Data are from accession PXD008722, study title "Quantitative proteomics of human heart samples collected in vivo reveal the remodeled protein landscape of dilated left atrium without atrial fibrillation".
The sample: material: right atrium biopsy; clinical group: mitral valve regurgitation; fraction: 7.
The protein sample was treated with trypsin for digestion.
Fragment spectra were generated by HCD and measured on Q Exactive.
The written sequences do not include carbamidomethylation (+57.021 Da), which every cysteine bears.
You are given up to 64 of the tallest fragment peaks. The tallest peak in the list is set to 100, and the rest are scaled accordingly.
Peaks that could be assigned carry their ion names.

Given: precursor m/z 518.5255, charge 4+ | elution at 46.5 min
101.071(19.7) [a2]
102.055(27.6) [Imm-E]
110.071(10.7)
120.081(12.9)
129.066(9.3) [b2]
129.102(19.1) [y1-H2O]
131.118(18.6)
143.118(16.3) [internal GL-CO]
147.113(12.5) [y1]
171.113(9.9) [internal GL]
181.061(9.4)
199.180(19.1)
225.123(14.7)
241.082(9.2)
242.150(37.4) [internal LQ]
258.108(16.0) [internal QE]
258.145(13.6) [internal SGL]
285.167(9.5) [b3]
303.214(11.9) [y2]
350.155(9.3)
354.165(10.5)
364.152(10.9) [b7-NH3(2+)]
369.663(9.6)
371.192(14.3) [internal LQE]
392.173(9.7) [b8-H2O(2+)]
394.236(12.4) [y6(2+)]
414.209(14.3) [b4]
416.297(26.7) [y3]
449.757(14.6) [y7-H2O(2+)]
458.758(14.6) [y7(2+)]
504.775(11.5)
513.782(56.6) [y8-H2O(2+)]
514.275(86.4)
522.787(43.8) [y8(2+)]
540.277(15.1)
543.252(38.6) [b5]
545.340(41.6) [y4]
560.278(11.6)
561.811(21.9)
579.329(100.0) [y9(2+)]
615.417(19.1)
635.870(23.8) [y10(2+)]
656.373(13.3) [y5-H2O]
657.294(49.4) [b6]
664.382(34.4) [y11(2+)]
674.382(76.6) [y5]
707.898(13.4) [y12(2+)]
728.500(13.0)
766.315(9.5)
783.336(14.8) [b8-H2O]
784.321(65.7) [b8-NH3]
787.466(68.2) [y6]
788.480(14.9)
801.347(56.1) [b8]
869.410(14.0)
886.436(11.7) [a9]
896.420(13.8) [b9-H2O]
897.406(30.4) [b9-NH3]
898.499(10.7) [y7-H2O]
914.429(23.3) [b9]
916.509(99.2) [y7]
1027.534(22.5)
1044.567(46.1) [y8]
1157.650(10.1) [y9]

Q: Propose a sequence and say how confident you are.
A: {"GAREENSGLLQELEELRK": 0.99}

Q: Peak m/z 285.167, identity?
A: The peak at m/z 285.167 is the ion b3, which here means the first 3 residues (GAR), charge 1+.

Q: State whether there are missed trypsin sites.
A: 2, on the C-terminal side of R3 and R17.

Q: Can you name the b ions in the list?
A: b2, b3, b4, b5, b6, b8 and b9.